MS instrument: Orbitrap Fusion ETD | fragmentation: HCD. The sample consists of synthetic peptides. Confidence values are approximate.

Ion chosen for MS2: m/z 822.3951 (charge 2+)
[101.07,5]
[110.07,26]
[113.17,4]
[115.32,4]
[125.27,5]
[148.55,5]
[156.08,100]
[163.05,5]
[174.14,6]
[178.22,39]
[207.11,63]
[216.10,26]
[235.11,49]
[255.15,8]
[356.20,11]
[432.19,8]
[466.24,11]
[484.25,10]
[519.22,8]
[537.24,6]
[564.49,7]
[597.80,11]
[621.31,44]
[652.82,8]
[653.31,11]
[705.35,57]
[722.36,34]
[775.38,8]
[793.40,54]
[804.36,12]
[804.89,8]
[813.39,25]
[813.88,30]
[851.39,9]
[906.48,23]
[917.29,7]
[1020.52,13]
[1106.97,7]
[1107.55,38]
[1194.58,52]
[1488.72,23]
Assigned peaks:
y1 +H 156.08
y2 +V 255.15
y3 +T 356.20
y4 +Q 484.25
y5 +H 621.31
y6 +T 722.36
y7 +A 793.40
y8 +L 906.48
y9 +N 1020.52
y10 +S 1107.55
y11 +S 1194.58
y11++ 597.80
y13++ +SQ 705.35
b2 +SF 235.11
b5 +SQS 537.24
b8 +SNL 851.39
b14 1488.72
y4-H2O 466.24
y7-H2O 775.38
y12-H2O++ 652.82
y12-NH3++ 653.31
b4-H2O 432.19
b5-H2O 519.22
a2 207.11
p-H2O++ 813.39
p-NH3++ 813.88
internal SQ 216.10
immonium Q 101.07
immonium H 110.07
Possible sequences:
1. SFSQSSNLATHQTVH 99%
Theoretical neutral mass: 1642.7699 Da | Explained intensity: 88% | Bonds covered: 12 of 14 | Precursor neutral mass: 1642.776 Da | Peptide ends: one end was not made by the enzyme